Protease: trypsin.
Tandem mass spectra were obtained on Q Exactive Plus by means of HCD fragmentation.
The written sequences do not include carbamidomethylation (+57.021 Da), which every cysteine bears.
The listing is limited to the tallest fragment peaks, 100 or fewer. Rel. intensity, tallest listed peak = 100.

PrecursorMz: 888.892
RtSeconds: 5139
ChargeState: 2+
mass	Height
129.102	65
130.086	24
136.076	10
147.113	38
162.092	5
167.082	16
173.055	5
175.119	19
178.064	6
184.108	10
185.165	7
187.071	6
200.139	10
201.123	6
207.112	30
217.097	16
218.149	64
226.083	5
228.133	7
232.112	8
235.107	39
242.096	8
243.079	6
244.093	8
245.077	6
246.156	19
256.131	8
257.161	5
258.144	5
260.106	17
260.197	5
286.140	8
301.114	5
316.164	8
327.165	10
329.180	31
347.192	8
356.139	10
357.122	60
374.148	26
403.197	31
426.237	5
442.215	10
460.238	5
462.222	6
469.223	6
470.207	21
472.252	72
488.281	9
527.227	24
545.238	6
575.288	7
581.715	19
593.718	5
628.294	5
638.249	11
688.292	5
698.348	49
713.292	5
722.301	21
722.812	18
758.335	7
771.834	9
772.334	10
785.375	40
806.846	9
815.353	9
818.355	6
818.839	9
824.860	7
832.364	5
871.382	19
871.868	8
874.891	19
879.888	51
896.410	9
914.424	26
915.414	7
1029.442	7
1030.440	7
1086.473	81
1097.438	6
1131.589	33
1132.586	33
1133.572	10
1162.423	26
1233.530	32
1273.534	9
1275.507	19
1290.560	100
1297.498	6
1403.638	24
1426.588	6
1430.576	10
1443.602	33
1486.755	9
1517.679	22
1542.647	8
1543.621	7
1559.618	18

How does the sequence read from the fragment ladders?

The 2+ precursor at m/z 888.892 corresponds to a neutral mass of 1775.769 Da.

y-ion ladder, read starting at the C-terminus, from H2O plus a proton (19.018):
y1 175.119: +156.101 = R
y2 246.156: +71.037 = A
y4 472.252: +226.096 = maybe E + P; order not shown
y6 698.348: +226.096 = maybe E + P; order not shown
y7 785.375: +87.027 = S
y8 914.424: +129.049 = E
y9 1029.442: +115.018 = D
y10 1086.473: +57.031 = G
y11 1233.530: +147.057 = F
y12 1290.560: +57.030 = G
y13 1403.638: +113.078 = L/I
y14 1517.679: +114.041 = N
MH+ minus the last y ion: 259.10 = maybe C(+57.02) + V, or M + Q; order not shown

We read the b series from the N-terminus, starting from a proton (1.007):
b2 260.106: +259.099 = maybe C(+57.02) + V, or M + Q; order not shown
b3 374.148: +114.042 = N

These steps get as far as (259.099 Da)NLGFGDES(226.096 Da)(226.096 Da)AR, leaving the gaps open. Read L as L or I.

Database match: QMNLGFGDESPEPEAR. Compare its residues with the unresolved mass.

259.099 = QM (calculated 259.099)
226.096 = PE (calculated 226.095)
226.096 = PE (calculated 226.095)
Whole peptide: calculated 1775.778 Da, measured 1775.769.

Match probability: 0.90
Fragment assignments:
173.06  int GD
175.12  y1
200.14  int NL-CO
228.13  int NL
232.11  a2
242.10  b2-H2O
243.08  b2-NH3
245.08  int DE
246.16  y2
260.11  b2
356.14  b3-H2O
357.12  b3-NH3
374.15  b3
469.22  b4-H2O
470.21  b4-NH3
472.25  y4
527.23  b5-NH3
698.35  y6
785.38  y7
824.86  y15++
879.89  parent-H2O++
896.41  y8-H2O
914.42  y8
1029.44  y9
1030.44  y9 isotope
1086.47  y10
1233.53  y11
1273.53  y12-NH3
1290.56  y12
1403.64  y13
1517.68  y14